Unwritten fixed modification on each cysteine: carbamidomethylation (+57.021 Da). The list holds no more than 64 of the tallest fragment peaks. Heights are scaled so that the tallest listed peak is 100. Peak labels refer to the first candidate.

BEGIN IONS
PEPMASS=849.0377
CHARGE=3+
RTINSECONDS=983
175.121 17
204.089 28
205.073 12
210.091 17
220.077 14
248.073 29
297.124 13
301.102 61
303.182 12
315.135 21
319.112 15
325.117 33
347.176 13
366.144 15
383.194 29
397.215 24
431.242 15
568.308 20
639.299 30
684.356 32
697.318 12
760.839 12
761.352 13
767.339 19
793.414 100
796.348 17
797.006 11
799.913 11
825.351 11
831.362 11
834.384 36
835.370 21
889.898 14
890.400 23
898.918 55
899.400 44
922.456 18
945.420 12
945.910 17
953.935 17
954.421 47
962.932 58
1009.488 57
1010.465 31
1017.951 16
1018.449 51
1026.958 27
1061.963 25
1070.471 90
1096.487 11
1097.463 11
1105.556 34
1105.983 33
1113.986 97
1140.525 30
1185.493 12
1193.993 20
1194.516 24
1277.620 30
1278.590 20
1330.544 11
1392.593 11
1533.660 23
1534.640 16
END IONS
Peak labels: {"y1": 175.121, "int. SC-CO": 220.077, "int. SC": 248.073, "b3-H2O": 301.102, "y2": 303.182, "b3": 319.112, "y6^2+": 397.215, "y3": 431.242, "y4": 568.308, "y10^2+": 639.299, "y12^2+": 760.839, "y6": 793.414, "y13-H2O^2+": 825.351, "y13^2+": 834.384, "y14-H2O^2+": 889.898, "y14-NH3^2+": 890.400, "y7": 922.456, "y15-H2O^2+": 953.935, "y15-NH3^2+": 954.421, "y15^2+": 962.932, "y8": 1009.488, "y16-H2O^2+": 1017.951, "y16-NH3^2+": 1018.449, "y16^2+": 1026.958, "y17-NH3^2+": 1061.963, "y17^2+": 1070.471, "y18^2+": 1113.986, "y9": 1140.525, "y19-NH3^2+": 1185.493, "y19^2+": 1193.993, "y11": 1392.593}
Matches:
  ASCSSQQEFQDHMSEPQHQQR [confident]
PTMs: only the fixed ones | Molecular formula: C101H153N35O39S2 | Calculated monoisotopic mass: 2544.0506 Da | Precursor mass error: +16.0 ppm | Matched intensity: 59% | Backbone bonds with an ion: 17 of 20 | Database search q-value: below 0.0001 | Source protein: Cip1-interacting zinc finger protein (CIZ1, Q9ULV3) | Protein positions: 600-620 | Taxon: Homo sapiens | Precursor neutral mass: 2544.091 Da

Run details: The biological source of the sample is Homo sapiens. Sample conditions: strain: HK-2; material: cells; treatment: sodium oxalate. The digestion used trypsin. Instrument and fragmentation method: Q Exactive, HCD.